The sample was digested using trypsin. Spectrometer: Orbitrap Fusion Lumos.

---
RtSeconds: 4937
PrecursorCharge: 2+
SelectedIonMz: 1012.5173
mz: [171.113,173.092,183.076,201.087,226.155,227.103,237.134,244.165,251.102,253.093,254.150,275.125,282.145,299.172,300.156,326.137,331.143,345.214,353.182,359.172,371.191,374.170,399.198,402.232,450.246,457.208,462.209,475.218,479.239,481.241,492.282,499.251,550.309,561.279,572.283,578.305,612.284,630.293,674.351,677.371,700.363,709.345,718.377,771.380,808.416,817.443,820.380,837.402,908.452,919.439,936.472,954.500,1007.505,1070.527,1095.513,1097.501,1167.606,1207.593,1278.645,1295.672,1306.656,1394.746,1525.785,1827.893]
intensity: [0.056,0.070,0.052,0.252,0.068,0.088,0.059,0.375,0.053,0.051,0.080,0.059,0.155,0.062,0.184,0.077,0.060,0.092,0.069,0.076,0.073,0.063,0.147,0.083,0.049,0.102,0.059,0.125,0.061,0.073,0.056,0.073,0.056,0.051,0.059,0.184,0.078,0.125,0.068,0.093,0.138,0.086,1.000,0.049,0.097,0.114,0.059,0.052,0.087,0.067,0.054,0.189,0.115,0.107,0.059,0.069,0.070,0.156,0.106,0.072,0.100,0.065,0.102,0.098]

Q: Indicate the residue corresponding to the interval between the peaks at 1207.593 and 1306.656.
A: The gap equals 99.063 and corresponds to valine (V), which has a residue mass of 99.068.

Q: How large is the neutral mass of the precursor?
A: (m/z − 1.00728) × 2 = 2023.020 Da.

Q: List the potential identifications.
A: EAVAQMVQNVHVPEFTPK - 99%

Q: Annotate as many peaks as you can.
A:
718.377	y6
244.165	y2
201.087	b2
954.500	y8
300.156	b3
1207.593	b11
282.145	b3-18
700.363	y6-18
630.293	b6
475.218	int PEFT
817.443	y7
1070.527	b10
1278.645	y11-17
1525.785	y13
1306.656	b12
345.214	y3
227.103	int PE
612.284	b6-18
359.172	int QMV
499.251	b5
371.191	b4
481.241	b5-18
1295.672	y11
1167.606	y10
173.092	a2
353.182	b4-18
226.155	y2-18
1394.746	y12
374.170	int PEF
299.172	int VAQ
479.239	int QNVH
331.143	int AQM
237.134	int VH
171.113	int AV
492.282	y4
183.076	b2-18
450.246	int NVHV

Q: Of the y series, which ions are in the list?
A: y2, y3, y4, y6, y7, y8, y10, y11, y12 and y13.

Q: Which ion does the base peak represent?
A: m/z 718.377 is assigned as y6, that is, the last 6 residues (PEFTPK), charge 1+.

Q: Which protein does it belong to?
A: E1 ubiquitin-activating enzyme (g.42566, A0A1B6EJ56, Cuerna arida), residues 779 to 796; number of other genes with the same peptide: 1.

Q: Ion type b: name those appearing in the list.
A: b2, b3, b4, b5, b6, b10, b11 and b12.